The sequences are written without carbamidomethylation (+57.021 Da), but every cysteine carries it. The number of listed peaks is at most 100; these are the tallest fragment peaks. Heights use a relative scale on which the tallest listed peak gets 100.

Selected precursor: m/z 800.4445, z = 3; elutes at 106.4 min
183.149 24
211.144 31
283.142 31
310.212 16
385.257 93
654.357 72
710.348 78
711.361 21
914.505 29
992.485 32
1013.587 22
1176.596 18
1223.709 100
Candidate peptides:
1. STHIAAEPGQIAPIVLFPGDPLR, probable, 90%
Mods: none
Mass error: +4.5 ppm
Share of listed intensity explained: 96%
Cleavages seen: 7 of 22
Protein: Uridine phosphorylase (deoD, A0A4Y4B700)
Position in protein: 13-35
Order not fixed by the main ion series: S1-E7, P8-Q10, I11-A12, P13-I14, L16-F17, P18-D20, P21-R23
Fragment matches:
mz,ion
183.149,internal PI-CO
211.144,internal PI
283.142,internal PGQ
310.212,internal PIV
385.257,y3
654.357,y6
710.348,b7
914.505,y8
992.485,b10
1013.587,y9
1176.596,b12
1223.709,y11

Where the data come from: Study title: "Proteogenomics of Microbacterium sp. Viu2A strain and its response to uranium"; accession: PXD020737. The analysed material came from Microbacterium sp. Sample details: strain: Viu2A. For digestion, trypsin was used. Instrument: Q Exactive HF.